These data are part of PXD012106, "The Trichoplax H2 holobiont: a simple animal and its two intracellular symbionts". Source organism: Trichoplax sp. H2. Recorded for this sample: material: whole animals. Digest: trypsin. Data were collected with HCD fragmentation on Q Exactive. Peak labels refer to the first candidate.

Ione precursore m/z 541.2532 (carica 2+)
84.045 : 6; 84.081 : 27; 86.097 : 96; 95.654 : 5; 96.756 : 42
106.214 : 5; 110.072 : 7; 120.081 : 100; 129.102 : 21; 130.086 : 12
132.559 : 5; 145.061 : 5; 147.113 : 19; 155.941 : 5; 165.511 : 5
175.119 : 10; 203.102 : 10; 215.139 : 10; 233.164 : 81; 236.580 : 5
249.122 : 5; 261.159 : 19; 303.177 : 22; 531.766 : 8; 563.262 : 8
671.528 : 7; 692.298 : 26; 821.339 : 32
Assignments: 84.05 = Imm-E-H2O, 86.10 = Imm-L/I, 120.08 = Imm-F, 175.12 = y1, 233.16 = a2, 261.16 = b2, 303.18 = y2, 563.26 = y4, 692.30 = y5, 821.34 = y6
Putative peptide: FLEEMEQR [99%]
PTMs: none | Calculated monoisotopic mass: 1080.4910 Da | Mass error: +0.8 ppm | Cleavages seen: 5 of 7 | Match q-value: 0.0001 | Neutral mass: 1080.492 Da